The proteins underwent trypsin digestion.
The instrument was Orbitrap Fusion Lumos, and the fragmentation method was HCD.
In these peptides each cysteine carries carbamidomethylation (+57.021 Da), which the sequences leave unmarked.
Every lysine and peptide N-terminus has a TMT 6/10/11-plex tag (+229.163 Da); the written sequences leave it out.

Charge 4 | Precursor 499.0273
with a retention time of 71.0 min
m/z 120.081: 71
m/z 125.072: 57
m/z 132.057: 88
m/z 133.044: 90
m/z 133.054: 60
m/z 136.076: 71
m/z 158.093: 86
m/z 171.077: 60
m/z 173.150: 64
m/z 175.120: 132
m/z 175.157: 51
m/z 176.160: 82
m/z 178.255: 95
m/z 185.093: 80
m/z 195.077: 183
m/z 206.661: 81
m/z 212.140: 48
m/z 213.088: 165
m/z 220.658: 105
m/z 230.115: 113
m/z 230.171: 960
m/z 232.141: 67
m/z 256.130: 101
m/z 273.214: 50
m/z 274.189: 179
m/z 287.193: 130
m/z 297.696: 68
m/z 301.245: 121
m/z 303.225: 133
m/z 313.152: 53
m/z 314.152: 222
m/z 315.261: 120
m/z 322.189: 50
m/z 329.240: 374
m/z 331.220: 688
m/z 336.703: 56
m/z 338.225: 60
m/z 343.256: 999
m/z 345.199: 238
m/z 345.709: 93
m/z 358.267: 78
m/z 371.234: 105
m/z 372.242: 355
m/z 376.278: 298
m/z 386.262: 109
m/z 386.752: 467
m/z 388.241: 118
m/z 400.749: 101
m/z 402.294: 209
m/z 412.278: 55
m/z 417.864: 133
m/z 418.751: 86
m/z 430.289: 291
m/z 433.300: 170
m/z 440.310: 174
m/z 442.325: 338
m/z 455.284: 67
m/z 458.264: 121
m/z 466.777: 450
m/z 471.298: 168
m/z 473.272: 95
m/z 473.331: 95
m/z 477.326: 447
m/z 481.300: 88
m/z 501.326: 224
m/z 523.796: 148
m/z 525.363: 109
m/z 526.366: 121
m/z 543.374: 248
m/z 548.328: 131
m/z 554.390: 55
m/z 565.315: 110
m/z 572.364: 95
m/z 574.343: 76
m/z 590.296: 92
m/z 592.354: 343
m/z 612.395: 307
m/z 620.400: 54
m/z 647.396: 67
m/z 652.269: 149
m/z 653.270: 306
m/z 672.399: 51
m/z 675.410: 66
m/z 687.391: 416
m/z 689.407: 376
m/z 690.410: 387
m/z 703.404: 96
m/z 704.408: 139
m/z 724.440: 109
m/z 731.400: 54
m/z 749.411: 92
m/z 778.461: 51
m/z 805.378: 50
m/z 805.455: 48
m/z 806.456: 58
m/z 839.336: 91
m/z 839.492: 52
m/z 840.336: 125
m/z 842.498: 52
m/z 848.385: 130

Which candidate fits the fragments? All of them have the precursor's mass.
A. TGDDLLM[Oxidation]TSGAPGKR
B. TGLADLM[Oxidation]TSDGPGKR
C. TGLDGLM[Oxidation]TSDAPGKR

Option: B; peptide: TGLADLM[Oxidation]TSDGPGKR.

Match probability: 0.99
Explained peaks:
mz,ion
175.120,y1
372.242,y5++
473.272,y7++
523.796,y8++
331.220,b1
388.241,b2
501.326,b3
572.364,b4
687.391,b5
158.093,y1-NH3
303.225,a1
473.331,a3
230.171,intact tag